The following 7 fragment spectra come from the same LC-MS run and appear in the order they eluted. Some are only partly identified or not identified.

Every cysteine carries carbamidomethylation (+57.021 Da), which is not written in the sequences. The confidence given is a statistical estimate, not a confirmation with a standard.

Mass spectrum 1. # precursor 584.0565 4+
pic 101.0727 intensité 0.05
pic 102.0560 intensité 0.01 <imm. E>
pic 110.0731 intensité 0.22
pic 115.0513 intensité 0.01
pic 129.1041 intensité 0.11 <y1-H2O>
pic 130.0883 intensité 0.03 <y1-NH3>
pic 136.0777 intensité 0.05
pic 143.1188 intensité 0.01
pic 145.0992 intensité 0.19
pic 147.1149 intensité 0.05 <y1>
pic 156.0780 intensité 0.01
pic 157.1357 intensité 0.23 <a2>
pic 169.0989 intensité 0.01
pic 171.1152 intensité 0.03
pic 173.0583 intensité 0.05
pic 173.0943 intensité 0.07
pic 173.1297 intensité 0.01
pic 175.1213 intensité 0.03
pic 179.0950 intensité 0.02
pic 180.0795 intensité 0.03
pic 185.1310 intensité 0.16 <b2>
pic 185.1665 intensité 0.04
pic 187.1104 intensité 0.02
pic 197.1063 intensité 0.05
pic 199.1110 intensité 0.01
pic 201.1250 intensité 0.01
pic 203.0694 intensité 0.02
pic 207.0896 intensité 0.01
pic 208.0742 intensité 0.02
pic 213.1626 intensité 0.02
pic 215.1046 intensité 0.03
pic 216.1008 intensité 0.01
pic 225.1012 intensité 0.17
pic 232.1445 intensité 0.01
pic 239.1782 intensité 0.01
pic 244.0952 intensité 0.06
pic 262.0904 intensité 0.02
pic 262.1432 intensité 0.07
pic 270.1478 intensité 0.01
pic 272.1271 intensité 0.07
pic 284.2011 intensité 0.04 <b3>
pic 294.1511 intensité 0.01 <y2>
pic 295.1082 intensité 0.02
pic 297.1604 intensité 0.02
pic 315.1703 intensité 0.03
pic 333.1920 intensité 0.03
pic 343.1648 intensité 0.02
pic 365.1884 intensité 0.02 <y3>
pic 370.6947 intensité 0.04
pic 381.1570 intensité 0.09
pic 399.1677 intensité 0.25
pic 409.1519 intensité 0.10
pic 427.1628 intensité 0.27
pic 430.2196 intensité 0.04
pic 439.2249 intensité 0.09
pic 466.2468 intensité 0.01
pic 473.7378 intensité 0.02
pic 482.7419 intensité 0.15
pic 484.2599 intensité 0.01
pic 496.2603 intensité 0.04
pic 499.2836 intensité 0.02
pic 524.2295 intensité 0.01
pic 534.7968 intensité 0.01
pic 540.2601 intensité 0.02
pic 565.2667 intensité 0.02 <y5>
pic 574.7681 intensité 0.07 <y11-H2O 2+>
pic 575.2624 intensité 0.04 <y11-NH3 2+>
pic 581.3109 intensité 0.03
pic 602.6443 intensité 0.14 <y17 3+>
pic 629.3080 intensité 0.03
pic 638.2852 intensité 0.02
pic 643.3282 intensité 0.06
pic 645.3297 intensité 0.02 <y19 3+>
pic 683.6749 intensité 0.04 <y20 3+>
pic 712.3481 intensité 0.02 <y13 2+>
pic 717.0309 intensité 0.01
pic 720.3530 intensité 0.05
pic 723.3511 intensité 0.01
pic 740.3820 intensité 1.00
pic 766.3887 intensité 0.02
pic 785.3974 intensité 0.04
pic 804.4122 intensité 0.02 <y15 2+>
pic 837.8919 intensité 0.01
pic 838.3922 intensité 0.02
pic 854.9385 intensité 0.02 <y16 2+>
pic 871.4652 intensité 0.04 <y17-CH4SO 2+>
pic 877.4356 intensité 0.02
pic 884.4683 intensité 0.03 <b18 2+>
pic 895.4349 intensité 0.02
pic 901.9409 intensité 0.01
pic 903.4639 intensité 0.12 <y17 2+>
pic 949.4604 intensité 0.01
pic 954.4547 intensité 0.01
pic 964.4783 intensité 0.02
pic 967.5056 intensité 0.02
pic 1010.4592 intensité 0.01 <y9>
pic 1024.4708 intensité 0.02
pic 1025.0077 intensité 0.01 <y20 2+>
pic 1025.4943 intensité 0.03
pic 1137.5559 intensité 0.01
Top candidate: ALVDGAPTAIKEGVSKDDAEAM[Oxidation]K at M+1
Estimated probability: 0.50
Not ruled out: ALVDGAPTALKEGVSKDDAEAM[Oxidation]K at M+1 0.50
Observed mass: 2332.197 Da (M+1 peak)

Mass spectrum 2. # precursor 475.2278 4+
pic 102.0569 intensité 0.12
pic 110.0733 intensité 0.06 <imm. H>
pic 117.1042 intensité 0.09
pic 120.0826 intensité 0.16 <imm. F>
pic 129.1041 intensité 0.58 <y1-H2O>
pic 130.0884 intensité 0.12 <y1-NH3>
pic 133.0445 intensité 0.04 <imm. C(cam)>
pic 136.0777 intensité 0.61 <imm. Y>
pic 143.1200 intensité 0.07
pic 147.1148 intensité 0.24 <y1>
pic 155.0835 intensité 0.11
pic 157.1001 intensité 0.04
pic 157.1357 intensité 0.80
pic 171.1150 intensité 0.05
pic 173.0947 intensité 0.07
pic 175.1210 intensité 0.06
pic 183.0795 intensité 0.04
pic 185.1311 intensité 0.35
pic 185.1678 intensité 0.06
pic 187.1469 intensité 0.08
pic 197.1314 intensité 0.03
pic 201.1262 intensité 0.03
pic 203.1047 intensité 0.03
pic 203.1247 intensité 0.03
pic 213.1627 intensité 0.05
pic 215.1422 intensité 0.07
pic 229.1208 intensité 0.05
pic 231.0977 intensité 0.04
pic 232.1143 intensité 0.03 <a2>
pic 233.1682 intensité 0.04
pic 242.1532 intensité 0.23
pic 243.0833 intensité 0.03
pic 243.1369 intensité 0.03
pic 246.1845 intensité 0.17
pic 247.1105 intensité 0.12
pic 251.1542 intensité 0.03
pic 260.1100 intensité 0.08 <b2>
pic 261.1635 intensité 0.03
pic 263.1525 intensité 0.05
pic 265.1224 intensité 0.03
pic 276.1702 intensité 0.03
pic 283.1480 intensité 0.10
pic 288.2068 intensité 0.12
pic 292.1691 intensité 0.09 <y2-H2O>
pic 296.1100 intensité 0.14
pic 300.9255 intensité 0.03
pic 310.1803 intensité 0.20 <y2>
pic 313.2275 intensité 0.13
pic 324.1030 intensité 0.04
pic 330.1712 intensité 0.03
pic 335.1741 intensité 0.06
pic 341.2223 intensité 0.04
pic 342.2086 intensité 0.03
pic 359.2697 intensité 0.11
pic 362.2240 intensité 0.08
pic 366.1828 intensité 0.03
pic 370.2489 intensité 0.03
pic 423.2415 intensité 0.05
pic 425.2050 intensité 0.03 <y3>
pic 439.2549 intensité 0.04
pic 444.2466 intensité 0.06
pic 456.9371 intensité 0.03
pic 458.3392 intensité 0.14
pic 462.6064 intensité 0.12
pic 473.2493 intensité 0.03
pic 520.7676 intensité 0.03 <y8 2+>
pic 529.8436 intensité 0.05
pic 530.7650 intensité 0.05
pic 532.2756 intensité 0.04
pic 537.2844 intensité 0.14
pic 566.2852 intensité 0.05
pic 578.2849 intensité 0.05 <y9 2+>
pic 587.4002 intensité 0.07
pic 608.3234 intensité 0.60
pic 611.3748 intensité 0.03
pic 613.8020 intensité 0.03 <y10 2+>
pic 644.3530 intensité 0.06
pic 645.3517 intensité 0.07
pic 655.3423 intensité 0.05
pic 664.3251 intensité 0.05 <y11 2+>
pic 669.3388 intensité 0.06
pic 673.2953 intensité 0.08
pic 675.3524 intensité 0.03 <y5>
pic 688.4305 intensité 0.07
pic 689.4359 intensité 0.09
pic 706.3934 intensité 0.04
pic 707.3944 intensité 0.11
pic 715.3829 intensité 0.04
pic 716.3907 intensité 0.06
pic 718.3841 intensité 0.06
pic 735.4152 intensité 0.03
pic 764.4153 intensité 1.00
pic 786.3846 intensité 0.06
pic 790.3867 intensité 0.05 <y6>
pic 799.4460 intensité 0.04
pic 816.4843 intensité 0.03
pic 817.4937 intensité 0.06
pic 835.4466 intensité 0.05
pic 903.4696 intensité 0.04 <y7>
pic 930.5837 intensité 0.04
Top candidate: VCYFTAN[Deamidated]HIDHIDYK at M+1
Estimated probability: 0.90
Theoretical neutral mass: 1895.8512 Da; Taxon: Carnobacterium divergens; Observed mass: 1896.882 Da (M+1 peak)

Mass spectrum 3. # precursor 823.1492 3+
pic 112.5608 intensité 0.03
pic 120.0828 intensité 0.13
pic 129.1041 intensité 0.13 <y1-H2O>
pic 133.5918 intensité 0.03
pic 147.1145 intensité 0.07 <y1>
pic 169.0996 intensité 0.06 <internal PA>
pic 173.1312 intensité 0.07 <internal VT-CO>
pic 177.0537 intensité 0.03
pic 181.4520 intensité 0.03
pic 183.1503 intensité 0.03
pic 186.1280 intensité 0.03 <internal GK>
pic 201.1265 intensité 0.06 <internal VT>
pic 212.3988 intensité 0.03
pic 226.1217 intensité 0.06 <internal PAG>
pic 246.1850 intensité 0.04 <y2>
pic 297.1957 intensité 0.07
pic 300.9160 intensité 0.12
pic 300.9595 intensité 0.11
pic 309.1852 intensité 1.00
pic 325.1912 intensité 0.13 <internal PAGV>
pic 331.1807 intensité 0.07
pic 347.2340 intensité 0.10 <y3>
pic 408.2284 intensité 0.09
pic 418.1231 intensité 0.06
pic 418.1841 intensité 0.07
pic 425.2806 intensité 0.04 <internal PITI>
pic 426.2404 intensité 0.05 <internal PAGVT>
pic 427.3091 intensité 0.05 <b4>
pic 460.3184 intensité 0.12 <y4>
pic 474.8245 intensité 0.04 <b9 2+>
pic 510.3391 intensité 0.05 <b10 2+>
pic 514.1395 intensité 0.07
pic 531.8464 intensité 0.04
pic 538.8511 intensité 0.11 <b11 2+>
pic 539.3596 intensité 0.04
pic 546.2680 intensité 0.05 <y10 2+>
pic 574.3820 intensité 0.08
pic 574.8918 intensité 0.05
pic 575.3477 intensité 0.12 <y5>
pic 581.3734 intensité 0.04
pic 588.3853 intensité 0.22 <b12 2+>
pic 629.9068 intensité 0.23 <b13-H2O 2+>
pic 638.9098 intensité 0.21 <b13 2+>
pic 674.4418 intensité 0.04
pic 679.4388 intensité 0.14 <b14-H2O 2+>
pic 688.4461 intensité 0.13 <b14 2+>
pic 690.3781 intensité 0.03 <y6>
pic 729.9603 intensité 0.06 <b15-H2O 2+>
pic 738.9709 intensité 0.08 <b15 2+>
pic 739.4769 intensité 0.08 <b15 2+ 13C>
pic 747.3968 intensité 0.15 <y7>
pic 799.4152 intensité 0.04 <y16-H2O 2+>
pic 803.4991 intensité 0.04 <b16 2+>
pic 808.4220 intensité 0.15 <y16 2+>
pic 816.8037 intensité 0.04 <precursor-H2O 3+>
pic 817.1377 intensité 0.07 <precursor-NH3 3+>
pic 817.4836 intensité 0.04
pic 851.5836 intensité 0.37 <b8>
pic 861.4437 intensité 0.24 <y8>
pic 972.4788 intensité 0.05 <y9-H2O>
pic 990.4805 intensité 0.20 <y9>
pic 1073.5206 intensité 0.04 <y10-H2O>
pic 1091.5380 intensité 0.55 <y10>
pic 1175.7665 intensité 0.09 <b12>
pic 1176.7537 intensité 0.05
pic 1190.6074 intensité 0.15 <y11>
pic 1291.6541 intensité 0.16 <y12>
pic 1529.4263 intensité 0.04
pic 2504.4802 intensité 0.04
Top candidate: IGKKPITIPAGVTVTENGN[Deamidated]DITVK at M+1
Estimated probability: 0.90
Theoretical neutral mass: 2465.3741 Da; Taxon: Carnobacterium divergens; Observed mass: 2466.426 Da (M+1 peak)

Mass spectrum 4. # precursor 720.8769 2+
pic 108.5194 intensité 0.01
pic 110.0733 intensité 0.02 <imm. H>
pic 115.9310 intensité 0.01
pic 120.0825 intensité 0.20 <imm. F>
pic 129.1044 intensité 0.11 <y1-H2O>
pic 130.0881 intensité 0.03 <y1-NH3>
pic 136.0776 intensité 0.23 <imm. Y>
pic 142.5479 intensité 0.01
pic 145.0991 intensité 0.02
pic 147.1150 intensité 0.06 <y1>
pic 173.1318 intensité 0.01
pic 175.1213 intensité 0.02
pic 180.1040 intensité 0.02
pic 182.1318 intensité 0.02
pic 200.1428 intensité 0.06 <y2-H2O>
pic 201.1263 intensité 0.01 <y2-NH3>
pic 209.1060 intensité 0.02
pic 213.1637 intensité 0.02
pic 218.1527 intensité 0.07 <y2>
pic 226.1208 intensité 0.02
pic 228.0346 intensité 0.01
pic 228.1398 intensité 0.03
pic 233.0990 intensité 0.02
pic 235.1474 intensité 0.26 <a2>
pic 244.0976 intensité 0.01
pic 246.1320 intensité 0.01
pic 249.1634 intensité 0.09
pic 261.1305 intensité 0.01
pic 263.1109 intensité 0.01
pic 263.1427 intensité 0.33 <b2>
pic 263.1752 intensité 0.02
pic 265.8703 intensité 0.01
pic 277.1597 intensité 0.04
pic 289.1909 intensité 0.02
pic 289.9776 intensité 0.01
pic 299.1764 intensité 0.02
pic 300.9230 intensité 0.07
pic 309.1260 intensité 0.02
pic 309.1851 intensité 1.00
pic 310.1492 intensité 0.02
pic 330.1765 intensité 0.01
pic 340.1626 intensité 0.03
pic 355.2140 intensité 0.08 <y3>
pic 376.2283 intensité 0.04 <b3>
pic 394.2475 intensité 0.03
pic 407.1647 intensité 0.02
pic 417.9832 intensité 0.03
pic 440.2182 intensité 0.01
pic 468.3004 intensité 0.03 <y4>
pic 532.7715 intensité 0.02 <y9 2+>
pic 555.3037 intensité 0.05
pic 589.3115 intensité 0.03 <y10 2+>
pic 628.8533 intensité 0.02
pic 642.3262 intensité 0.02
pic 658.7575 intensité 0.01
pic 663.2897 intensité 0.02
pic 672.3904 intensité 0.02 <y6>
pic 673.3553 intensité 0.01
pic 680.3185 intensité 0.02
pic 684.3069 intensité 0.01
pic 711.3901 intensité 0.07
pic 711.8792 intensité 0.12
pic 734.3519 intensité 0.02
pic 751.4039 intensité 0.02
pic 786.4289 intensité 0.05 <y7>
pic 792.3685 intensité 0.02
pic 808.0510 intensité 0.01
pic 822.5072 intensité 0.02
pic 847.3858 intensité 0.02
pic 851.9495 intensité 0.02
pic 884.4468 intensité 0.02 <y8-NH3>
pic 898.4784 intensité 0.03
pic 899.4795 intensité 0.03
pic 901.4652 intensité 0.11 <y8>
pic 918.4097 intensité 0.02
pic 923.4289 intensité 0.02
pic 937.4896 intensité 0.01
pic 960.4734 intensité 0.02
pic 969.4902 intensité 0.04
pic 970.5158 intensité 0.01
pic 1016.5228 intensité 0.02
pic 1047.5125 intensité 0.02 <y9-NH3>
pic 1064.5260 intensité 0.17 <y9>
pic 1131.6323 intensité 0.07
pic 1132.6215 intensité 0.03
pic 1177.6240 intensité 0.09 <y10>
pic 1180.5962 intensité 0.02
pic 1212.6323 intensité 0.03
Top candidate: VYIYDNGFLHAK at M+1
Estimated probability: 0.99
Theoretical neutral mass: 1438.7245 Da; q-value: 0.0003; Observed mass: 1439.739 Da (M+1 peak)

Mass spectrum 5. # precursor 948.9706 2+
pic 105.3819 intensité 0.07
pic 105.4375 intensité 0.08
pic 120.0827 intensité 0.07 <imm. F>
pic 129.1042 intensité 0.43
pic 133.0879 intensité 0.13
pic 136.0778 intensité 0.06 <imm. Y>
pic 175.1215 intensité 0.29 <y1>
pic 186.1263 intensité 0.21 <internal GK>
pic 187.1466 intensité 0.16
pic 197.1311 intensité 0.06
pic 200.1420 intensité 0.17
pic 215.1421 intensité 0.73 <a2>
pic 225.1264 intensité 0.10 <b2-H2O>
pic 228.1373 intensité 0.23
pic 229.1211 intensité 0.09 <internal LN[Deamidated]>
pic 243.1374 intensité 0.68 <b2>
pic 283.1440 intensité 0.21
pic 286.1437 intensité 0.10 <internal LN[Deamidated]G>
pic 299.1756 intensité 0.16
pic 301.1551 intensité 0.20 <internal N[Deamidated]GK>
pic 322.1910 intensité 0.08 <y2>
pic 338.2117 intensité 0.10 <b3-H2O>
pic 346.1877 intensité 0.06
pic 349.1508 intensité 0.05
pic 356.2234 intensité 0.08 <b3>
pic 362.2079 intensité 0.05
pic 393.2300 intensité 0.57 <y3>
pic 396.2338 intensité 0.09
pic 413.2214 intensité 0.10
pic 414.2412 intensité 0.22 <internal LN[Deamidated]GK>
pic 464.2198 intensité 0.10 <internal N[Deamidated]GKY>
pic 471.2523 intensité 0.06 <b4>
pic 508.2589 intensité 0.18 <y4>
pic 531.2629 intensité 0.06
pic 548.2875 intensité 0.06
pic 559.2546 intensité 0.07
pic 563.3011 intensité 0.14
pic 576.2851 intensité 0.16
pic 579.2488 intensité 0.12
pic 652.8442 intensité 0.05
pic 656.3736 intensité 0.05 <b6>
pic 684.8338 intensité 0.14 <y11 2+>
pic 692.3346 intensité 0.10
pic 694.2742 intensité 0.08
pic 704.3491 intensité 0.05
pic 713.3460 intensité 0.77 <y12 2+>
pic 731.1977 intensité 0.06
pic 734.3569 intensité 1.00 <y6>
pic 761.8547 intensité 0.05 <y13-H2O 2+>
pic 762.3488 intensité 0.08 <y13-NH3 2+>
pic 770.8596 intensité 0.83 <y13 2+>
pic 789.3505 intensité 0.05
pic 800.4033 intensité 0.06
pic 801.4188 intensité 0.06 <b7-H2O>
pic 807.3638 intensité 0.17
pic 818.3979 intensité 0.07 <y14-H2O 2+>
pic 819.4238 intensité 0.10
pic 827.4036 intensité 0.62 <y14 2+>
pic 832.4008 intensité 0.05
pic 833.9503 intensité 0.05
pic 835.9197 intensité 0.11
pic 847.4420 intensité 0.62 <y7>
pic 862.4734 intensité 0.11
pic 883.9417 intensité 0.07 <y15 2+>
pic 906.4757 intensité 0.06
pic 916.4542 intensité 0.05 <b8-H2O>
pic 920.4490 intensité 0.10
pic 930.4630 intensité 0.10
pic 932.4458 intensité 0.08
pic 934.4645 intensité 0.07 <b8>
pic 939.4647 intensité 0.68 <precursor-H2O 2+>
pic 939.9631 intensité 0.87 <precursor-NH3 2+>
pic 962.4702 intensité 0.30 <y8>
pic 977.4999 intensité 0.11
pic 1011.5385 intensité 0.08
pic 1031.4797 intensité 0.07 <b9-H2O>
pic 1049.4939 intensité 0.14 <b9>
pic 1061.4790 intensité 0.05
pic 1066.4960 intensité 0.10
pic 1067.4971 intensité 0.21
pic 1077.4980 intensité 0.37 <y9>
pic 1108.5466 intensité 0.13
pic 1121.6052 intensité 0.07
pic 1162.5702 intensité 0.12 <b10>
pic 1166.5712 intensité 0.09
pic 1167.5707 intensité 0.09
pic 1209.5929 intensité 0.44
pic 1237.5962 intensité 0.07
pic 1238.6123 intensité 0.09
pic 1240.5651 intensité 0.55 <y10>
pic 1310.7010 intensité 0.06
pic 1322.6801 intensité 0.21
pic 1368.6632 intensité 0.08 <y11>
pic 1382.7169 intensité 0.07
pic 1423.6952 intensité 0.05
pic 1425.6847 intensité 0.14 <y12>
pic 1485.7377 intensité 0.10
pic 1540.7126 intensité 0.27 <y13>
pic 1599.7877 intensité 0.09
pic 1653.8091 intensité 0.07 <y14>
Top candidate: EILN[Deamidated]GKYDDLPEDAFR at M+1
Estimated probability: 0.90
Theoretical neutral mass: 1894.8949 Da; Taxon: Carnobacterium divergens; Observed mass: 1895.927 Da (M+1 peak)

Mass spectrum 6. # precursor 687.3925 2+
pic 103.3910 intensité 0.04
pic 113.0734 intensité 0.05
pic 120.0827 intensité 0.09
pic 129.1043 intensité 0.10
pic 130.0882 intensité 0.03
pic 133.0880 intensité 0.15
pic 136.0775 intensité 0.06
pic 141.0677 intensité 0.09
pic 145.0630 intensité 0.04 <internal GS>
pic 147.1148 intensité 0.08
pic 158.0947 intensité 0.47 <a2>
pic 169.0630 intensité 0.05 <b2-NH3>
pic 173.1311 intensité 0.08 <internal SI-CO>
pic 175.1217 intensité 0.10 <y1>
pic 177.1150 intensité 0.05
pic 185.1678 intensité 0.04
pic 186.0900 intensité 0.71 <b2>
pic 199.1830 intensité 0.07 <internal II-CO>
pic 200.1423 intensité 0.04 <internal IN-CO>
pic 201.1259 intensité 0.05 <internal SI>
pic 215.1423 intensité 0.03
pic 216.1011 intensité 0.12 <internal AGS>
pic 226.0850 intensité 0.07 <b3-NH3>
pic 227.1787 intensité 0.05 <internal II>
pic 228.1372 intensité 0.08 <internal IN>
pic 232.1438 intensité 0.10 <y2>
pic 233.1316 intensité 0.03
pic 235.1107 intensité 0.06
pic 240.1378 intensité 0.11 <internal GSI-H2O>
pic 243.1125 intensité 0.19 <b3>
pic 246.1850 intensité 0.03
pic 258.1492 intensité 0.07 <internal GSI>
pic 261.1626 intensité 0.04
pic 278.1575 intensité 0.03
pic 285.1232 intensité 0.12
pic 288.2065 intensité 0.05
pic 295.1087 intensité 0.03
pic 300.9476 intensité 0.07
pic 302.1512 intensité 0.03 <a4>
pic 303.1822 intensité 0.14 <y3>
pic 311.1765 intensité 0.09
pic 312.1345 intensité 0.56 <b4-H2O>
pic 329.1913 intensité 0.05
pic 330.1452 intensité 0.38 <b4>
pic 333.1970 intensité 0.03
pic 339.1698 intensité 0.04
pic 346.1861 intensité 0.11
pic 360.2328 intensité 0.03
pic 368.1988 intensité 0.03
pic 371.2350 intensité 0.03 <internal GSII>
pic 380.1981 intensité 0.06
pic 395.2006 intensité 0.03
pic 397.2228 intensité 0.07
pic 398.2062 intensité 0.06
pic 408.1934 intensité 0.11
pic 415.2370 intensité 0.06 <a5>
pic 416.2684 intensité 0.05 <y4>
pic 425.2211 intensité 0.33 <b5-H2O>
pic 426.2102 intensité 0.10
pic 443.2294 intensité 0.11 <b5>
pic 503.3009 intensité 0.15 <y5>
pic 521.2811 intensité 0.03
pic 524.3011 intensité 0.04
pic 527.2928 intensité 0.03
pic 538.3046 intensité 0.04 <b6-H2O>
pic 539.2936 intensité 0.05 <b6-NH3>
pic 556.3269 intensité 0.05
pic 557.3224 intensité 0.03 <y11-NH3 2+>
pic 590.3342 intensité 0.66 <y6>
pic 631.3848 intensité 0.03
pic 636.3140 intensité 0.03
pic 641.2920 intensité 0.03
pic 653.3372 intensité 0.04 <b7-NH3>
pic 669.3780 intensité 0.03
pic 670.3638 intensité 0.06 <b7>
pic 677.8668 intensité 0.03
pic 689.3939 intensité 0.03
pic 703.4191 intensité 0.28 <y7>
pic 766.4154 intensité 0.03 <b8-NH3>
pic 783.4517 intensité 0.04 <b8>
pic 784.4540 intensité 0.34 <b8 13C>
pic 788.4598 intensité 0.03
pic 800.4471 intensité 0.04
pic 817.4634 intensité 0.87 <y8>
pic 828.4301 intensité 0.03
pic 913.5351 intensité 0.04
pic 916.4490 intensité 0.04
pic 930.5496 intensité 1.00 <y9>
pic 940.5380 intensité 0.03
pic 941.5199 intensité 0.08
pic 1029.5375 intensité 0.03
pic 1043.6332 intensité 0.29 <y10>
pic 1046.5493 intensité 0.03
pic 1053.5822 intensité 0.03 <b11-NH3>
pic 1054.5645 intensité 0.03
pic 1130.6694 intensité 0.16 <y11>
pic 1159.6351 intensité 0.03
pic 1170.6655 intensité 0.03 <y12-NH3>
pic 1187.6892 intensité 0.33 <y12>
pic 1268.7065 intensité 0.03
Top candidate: NAGSIINISSIAGR at M+1
Estimated probability: 0.99
Theoretical neutral mass: 1371.7470 Da; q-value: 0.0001; Taxon: Carnobacterium divergens; Observed mass: 1372.770 Da (M+1 peak)

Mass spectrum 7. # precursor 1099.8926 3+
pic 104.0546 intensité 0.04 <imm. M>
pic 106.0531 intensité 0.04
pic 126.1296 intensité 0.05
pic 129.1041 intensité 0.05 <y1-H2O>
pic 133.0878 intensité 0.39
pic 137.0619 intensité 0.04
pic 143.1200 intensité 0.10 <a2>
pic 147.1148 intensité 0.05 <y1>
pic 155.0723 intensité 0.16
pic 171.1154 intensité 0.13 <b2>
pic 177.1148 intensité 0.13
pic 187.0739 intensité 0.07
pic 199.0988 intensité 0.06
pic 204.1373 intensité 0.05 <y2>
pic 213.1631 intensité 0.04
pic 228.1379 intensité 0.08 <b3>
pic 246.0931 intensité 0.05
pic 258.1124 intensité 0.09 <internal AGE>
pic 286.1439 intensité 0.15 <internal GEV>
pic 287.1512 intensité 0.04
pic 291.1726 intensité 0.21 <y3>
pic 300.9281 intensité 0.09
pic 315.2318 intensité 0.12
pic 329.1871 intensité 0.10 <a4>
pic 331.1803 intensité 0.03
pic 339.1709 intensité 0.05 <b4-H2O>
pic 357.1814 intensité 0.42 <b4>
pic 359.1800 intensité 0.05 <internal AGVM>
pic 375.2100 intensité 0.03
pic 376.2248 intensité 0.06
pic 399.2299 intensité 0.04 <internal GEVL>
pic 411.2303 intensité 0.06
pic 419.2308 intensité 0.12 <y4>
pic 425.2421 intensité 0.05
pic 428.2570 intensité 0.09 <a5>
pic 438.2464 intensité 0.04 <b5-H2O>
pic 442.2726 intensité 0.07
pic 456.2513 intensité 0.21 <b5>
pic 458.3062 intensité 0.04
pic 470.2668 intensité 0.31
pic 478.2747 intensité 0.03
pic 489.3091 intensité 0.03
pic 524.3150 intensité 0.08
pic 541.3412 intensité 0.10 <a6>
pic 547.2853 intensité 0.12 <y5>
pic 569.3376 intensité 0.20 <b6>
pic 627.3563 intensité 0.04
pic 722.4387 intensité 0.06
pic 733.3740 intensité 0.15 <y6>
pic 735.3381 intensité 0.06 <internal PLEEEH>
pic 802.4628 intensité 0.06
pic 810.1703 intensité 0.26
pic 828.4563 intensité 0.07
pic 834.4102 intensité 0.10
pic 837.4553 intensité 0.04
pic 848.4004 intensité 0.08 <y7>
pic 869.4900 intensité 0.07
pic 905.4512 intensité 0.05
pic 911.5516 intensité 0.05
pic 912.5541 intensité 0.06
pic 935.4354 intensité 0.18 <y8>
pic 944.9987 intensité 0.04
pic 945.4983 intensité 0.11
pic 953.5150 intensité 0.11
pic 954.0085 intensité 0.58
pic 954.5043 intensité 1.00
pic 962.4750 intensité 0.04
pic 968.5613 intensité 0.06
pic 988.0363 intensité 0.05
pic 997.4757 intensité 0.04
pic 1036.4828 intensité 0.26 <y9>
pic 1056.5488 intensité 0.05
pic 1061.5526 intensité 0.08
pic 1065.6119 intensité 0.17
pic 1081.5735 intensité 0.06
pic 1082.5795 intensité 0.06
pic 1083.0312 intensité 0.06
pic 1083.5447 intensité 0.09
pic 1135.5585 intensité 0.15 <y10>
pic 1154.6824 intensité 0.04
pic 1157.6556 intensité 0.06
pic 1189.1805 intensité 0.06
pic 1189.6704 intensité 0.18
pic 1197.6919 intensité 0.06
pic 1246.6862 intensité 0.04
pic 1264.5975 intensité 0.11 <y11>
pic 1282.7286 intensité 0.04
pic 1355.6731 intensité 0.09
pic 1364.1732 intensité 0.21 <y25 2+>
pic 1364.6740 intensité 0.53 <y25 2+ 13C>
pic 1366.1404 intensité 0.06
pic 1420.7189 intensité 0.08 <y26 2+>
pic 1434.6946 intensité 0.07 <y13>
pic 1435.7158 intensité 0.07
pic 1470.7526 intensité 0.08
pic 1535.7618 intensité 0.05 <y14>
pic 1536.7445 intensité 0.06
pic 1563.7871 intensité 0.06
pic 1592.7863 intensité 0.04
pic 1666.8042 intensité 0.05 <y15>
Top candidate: VAGEVLPLEEEHVAGVMTGLEVTSDWQQSGK at M+2
Estimated probability: 0.99
Theoretical neutral mass: 3294.6078 Da; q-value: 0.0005; Taxon: Carnobacterium divergens; Observed mass: 3296.656 Da (M+2 peak)

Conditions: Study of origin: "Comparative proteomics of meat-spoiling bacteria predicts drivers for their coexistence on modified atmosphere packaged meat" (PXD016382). Sample details: material: bacterial cells; medium: meat simulation medium; time: exponential growth phase. The sample was digested using trypsin. The instrument in this experiment was Q Exactive HF-X; ions were fragmented by HCD.